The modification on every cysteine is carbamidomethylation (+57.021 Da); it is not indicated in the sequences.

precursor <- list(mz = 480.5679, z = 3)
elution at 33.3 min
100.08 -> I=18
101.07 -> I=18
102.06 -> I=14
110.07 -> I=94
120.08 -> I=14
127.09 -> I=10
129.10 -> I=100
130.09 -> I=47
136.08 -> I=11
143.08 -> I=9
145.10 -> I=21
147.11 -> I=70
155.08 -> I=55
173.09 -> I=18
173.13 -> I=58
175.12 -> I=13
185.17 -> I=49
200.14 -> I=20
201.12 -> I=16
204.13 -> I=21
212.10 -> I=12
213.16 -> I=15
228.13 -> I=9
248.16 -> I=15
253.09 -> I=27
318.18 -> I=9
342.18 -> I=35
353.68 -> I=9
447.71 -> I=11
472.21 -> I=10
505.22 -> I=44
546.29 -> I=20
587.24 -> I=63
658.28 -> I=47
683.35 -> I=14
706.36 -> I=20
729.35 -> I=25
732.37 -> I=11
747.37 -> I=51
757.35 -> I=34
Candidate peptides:
#1 RDAEDAVHDLNGK (prob. 99%)
PTMs: none
Elemental formula: C58H94N20O23
Matched intensity: 61%
Backbone bonds with an ion: 8 of 12
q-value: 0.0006
Source protein: Probable splicing factor, arginine/serine-rich 1 (rsp-1, Q23121)
Protein's organism: Caenorhabditis elegans
Order taken from the database: R1-D5
Annotation:
* 102.06 = imm(E)
* 110.07 = imm(H)
* 129.10 = y1-18
* 130.09 = y1-17
* 147.11 = y1
* 200.14 = internal LN-28
* 204.13 = y2
* 228.13 = internal LN
* 253.09 = internal HD
* 318.18 = y3
* 342.18 = y6^2+
* 447.71 = b8^2+
* 505.22 = b9^2+
* 546.29 = y5
* 587.24 = b5
* 658.28 = b6
* 683.35 = y6
* 729.35 = a7
* 757.35 = b7

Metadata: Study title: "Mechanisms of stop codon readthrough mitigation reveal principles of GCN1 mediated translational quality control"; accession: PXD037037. Species in the dataset: Caenorhabditis elegans and Homo sapiens. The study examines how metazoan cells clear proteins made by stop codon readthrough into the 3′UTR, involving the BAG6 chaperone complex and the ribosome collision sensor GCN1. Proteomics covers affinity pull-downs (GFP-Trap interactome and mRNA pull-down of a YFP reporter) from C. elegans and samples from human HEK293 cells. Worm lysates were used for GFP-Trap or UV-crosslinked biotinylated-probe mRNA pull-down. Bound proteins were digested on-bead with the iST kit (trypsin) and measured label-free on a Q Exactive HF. The digest was prepared with trypsin. Setup: Q Exactive HF, HCD.